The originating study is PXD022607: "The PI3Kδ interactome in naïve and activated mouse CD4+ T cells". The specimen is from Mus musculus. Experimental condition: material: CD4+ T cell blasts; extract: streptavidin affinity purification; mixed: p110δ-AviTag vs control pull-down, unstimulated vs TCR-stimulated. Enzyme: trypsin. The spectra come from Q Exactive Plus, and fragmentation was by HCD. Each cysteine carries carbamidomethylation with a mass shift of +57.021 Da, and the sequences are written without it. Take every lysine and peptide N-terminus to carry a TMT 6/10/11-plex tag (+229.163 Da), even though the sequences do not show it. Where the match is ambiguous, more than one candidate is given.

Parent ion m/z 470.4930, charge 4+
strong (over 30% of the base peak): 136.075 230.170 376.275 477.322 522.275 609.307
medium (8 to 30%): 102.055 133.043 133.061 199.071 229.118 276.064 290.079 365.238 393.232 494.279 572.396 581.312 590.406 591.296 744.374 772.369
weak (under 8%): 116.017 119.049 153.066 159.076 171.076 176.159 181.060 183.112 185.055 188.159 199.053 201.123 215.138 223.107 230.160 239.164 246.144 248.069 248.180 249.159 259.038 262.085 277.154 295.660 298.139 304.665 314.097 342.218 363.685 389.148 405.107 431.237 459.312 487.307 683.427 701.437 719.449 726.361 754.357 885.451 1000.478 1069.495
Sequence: YESYLDCELTK, 0.99
Mods: only the fixed ones
Elemental formula: C78[13C]8H133N15[15N]2O27S
Theoretical neutral mass: 1877.9487 Da
Explained intensity: 85%
Cleavages seen: 10 of 10
Neutral mass: 1877.943 Da
Stretches of unproven order: none
Fragment assignments:
376.275: y1
477.322: y2
239.164: y2 2+
590.406: y3
719.449: y4
393.232: b1
522.275: b2
609.307: b3
772.369: b4
885.451: b5
1000.478: b6
459.312: y2-H2O
230.160: y2-H2O 2+
572.396: y3-H2O
701.437: y4-H2O
431.237: y5-H2O 2+
591.296: b3-H2O
754.357: b4-H2O
365.238: a1
494.279: a2
581.312: a3
744.374: a4
201.123: LD-CO internal
215.138: LT internal
229.118: LD internal
248.069: DC-CO internal
249.159: YL-CO internal
262.085: CE-CO internal
276.064: DC internal
277.154: YL internal
290.079: CE internal
389.148: LDC internal
405.107: DCE internal
102.055: immonium E
133.043: immonium C(cam)
136.075: immonium Y
230.170: whole tag